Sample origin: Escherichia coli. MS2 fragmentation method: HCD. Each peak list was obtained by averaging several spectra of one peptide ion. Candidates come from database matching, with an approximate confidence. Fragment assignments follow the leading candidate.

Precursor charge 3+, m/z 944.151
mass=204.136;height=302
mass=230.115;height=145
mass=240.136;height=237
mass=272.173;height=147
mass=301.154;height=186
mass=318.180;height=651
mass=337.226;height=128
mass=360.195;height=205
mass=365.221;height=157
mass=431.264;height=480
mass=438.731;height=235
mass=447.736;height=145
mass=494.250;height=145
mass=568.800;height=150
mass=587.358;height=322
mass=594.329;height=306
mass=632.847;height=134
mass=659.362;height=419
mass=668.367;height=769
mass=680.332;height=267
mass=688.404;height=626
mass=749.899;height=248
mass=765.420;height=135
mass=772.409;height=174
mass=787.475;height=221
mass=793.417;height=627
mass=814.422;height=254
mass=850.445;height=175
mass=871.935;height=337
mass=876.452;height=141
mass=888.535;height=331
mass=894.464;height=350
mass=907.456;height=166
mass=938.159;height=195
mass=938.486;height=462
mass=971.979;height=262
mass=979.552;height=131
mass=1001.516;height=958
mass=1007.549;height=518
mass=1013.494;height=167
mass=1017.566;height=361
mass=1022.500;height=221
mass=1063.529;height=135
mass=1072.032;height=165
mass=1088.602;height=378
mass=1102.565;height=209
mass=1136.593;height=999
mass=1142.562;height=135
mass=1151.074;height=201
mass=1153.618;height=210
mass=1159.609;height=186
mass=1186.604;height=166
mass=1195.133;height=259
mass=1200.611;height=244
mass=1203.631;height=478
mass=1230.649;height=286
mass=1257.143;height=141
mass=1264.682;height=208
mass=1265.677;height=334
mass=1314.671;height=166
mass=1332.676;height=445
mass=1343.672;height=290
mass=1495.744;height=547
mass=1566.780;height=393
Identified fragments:
- y2 +GK, 204.136
- y3 +N, 318.180
- y4 +I, 431.264
- y6 +GV, 587.358
- y7 +T, 688.404
- y8 +V, 787.475
- y10 +ET, 1017.566
- y11 +A, 1088.602
- y12 +D, 1203.631
- y13 +E, 1332.676
- y14 +Y, 1495.744
- y15 +A, 1566.780
- b4, 494.250
- b5 +W, 680.332
- b6 +I, 793.417
- b7 +T, 894.464
- b7++, 447.736
- b8 +L, 1007.549
- b9 +E, 1136.593
- b9++, 568.800
- b10 +K, 1264.682
- b10++, 632.847
- b11++ +A, 668.367
- b12++ +Y, 749.899
- b13++ +E, 814.422
- b14++ +D, 871.935
- b15++ +A, 907.456
- b16++ +E, 971.979
- b17++ +T, 1022.500
- b18++ +V, 1072.032
- b20++ +TG, 1151.074
- b21++ +V, 1200.611
- b22++ +I, 1257.143
- y3-NH3, 301.154
- y12-NH3, 1186.604
- y13-H2O, 1314.671
- b7-H2O, 876.452
- b7-H2O++, 438.731
- b11-H2O++, 659.362
- b17-H2O++, 1013.494
- b18-NH3++, 1063.529
- b20-NH3++, 1142.562
- a6, 765.420
- a8, 979.552
- precursor-H2O+++, 938.159
- precursor-NH3+++, 938.486
ID: RHEAWITLEKAYEDAETVTGVINGK
Probability correct: 0.99
Modifications: none; Bonds covered: 20 of 24; Protein match: Small ribosomal subunit protein bS1 (rpsA, P0AG67); Protein positions: 91-115; Organism: Escherichia coli